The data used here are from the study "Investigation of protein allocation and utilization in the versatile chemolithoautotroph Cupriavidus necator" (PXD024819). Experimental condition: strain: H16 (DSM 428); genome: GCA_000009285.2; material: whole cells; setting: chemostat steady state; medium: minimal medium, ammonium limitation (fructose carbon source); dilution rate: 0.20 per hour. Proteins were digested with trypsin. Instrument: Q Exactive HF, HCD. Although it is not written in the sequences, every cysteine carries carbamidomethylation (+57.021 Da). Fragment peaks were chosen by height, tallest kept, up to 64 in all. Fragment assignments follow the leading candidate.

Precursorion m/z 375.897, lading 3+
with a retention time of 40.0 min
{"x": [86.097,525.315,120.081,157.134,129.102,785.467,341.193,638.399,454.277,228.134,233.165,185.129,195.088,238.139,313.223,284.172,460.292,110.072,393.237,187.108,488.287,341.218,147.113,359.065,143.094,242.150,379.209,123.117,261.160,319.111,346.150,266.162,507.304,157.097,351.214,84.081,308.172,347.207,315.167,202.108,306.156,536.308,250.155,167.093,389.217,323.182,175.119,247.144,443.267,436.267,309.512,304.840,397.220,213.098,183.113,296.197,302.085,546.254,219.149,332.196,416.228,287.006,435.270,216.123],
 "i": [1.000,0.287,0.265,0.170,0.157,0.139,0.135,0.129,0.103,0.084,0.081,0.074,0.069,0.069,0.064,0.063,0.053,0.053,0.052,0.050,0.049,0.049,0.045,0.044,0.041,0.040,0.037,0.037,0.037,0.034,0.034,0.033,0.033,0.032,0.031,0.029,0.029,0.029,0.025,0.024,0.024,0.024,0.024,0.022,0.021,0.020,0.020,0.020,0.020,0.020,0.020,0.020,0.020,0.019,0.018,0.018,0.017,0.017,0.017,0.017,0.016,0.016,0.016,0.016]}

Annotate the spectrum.
imm K-NH3 at 84.081, imm L/I at 86.097, imm H at 110.072, imm F at 120.081, y1-H2O at 129.102, y1 at 147.113, int. GV at 157.097, a2 at 157.134, int. GH-CO at 167.093, b2 at 185.129, int. GH at 195.088, int. VF-CO at 219.149, int. AGV at 228.134, int. FI-CO at 233.165, b3 at 242.150, int. VF at 247.144, int. FI at 261.160, y2-H2O at 266.162, y2 at 284.172, int. IGH at 308.172, a4 at 313.223, y3-H2O at 323.182, int. FIA at 332.196, y3 at 341.193, b4 at 341.218, int. AIGH at 379.209, y7++ at 393.237, y4-H2O at 436.267, y4 at 454.277, a5 at 460.292, b5 at 488.287, y5 at 525.315, y6 at 638.399, y7 at 785.467

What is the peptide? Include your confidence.
LAGVFIAIGHK - 99%

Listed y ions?
y1, y2, y3, y4, y5, y6 and y7.

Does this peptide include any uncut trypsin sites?
Zero missed sites.

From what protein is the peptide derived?
Thioredoxin reductase (H16_A0753, Q0KDM0), residues 249 to 259; number of other genes with the same peptide: 1.

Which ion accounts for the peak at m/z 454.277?
The signal at m/z 454.277 is annotated y4: the last 4 residues (IGHK), charge 1+.